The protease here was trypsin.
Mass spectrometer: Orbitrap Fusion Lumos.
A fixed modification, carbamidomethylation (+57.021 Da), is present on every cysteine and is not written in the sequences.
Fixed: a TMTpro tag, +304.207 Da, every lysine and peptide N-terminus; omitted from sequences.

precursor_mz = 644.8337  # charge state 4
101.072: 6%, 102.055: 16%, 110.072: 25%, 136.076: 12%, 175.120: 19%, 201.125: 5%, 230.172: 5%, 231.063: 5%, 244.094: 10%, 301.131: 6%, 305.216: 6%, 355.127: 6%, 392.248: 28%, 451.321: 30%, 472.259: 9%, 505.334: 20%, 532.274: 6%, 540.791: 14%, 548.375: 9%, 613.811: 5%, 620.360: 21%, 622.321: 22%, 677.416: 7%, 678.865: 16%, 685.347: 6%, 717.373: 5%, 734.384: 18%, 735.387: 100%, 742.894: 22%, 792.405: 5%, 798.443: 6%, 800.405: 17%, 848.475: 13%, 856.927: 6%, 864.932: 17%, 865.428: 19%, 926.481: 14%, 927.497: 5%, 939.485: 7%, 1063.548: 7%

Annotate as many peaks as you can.
y1	175.120
y7^2+	472.259
y8^2+	540.791
y9^2+	622.321
y10^2+	678.865
y11^2+	742.894
y12^2+	800.405
y13^2+	864.932
b1	392.248
b2	505.334
b3	620.360
b4	735.387
b5	848.475
y5-NH3	685.347
y7-NH3	926.481
y8-NH3	1063.548
y8-NH3^2+	532.274
y9-NH3^2+	613.811
y11-NH3^2+	734.384
b4-H2O	717.373
internal-DD	231.063
internal-DQ	244.094
internal-YH	301.131
Q immonium	101.072
E immonium	102.055
H immonium	110.072
Y immonium	136.076
intact tag	305.216
y13^2+ M+1	865.428

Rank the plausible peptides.
SIDDLEDQLYHQLEQNRR
Confidence: confident

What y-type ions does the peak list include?
y1, y7, y8, y9, y10, y11, y12 and y13.

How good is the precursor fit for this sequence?
The error is +4.1 ppm relative to the theoretical m/z of 644.8311.

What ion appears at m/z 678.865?
mz=678.865; ion=y10^2+; description=the last 10 residues (LYHQLEQNRR), charge 2+